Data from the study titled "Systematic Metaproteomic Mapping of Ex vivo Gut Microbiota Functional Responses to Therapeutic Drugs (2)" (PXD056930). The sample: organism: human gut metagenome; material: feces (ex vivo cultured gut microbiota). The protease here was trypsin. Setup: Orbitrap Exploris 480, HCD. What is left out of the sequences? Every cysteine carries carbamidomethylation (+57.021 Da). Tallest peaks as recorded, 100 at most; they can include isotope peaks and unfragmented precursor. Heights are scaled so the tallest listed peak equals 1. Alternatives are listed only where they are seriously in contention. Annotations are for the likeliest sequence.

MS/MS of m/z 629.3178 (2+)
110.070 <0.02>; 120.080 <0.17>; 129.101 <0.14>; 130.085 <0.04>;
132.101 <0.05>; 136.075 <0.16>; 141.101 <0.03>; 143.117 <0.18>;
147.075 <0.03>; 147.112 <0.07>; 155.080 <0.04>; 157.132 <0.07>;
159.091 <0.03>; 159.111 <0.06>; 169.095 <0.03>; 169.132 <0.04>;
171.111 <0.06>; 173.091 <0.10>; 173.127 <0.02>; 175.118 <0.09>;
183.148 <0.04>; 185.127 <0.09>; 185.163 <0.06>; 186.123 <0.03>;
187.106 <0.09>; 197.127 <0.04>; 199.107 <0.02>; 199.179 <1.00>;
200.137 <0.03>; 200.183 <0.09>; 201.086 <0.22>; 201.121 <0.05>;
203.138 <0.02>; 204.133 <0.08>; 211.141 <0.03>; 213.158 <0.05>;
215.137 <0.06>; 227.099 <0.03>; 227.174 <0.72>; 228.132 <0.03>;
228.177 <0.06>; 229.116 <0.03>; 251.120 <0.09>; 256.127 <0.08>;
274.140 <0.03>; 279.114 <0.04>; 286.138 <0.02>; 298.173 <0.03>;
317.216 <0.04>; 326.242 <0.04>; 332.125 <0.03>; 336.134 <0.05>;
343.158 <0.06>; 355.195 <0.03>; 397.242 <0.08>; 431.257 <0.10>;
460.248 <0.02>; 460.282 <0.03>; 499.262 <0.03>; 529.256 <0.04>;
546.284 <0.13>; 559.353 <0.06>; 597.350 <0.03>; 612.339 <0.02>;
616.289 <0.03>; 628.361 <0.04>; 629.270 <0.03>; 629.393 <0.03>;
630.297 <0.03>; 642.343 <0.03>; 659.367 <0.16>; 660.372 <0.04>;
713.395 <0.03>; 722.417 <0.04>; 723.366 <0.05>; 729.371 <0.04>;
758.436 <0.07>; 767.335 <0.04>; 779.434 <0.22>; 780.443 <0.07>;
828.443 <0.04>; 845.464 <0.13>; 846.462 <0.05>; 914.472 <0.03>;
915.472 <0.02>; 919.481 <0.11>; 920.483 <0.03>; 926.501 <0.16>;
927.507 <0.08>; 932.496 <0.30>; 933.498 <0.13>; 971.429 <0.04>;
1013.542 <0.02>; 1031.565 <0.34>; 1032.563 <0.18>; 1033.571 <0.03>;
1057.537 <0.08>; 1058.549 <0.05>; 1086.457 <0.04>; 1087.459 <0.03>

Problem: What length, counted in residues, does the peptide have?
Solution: 11 residues.

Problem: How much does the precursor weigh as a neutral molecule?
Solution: It is 1256.621 Da, since (m/z − 1.00728) × 2 gives that value.

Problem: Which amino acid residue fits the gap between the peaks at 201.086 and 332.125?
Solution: The separation is 131.039, consistent with methionine (M) at residue mass 131.040.

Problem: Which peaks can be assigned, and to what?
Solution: y1+ (175.118); y4+ (460.282); y5+ (559.353); y6+ (722.417); y7+ (779.434); y8+ (926.501); y9+ (1057.537); b2+ (201.086); b3+ (332.125); a2+ (173.091); F immonium (120.080); Y immonium (136.075); y7+ isotope (780.443); y8+ isotope (927.507); y9+ isotope (1058.549)

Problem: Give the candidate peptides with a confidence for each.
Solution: AEMFGYVTALR
Reliability: 0.99

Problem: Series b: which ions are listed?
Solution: b2 and b3.